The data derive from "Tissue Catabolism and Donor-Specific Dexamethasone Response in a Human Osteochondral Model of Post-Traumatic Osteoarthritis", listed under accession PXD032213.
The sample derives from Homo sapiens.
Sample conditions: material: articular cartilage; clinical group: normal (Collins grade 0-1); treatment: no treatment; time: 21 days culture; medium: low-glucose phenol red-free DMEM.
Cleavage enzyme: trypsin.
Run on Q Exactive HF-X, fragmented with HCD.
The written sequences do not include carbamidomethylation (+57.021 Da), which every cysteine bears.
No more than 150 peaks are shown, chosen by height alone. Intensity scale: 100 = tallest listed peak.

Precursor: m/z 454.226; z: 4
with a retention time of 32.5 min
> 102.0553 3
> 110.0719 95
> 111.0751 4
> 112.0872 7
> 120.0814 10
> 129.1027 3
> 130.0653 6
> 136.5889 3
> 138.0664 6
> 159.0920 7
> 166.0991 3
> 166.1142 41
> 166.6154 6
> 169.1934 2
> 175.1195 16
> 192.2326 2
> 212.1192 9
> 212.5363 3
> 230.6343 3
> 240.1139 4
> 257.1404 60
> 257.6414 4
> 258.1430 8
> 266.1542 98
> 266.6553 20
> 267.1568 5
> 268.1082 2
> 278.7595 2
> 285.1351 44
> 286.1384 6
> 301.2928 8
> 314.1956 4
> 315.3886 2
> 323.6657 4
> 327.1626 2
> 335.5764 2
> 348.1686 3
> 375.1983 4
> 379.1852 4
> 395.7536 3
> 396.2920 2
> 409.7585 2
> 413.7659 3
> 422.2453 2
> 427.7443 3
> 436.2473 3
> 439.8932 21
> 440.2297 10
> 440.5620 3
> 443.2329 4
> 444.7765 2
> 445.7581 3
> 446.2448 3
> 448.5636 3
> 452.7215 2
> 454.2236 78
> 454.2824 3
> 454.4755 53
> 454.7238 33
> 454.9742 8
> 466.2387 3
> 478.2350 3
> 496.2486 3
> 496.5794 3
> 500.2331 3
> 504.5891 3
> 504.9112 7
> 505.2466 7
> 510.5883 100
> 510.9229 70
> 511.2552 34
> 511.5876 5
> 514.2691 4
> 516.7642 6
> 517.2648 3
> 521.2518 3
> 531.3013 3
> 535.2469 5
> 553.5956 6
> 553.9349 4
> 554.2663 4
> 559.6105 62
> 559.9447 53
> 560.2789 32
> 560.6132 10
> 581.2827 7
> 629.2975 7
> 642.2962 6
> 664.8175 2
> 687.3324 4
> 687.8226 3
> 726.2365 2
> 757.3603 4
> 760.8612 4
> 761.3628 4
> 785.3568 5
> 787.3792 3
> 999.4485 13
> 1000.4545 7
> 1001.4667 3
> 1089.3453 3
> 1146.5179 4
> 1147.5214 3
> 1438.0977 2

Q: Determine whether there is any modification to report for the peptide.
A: None.

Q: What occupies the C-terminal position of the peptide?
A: Arginine, R.

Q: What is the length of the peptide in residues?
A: Peptide length = 14 residues.

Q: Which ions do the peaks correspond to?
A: y1+ +R (175.1195); y2++ +R (166.1142); y3++ +E (230.6343); y4+ +A (531.3013); y4++ (266.1542); y5++ +D (323.6657); y7++ +WV (466.2387); y8++ +T (516.7642); y9++ +E (581.2827); y10+++ +R (439.8932); y11+++ +D (478.2350); y12+++ +P (510.5883); y13+++ +F (559.6105); b2+ +HF (285.1351); b5++ +PDR (327.1626); b8++ +ETW (535.2469); b10++ +VD (642.2962); y2-NH3+ (314.1956); y3-NH3+ (443.2329); y4-NH3+ (514.2691); y5-NH3+ (629.2975); a2+ (257.1404); precursor++++ (454.2236); internal VDA (286.1384); internal PDRETW (785.3568); imm(E) (102.0553); imm(H) (110.0719); imm(R-NH3) (112.0872); imm(F) (120.0814); imm(W) (159.0920); imm(H) 13C (111.0751); y2++ 13C (166.6154); a2+ 13C (258.1430); y4++ 13C (266.6553); y4++ 13C2 (267.1568); y10+++ 13C (440.2297); y10+++ 13C2 (440.5620); precursor++++ 13C (454.4755); precursor++++ 13C2 (454.7238); precursor++++ 13C3 (454.9742); y12+++ 13C (510.9229); y12+++ 13C2 (511.2552); y12+++ 13C3 (511.5876); y8++ 13C (517.2648); y13+++ 13C (559.9447); y13+++ 13C2 (560.2789); y13+++ 13C3 (560.6132)

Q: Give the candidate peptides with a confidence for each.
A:
* HFPDRETWVDAERR (confidence 0.99)

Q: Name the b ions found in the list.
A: b2, b5, b8 and b10.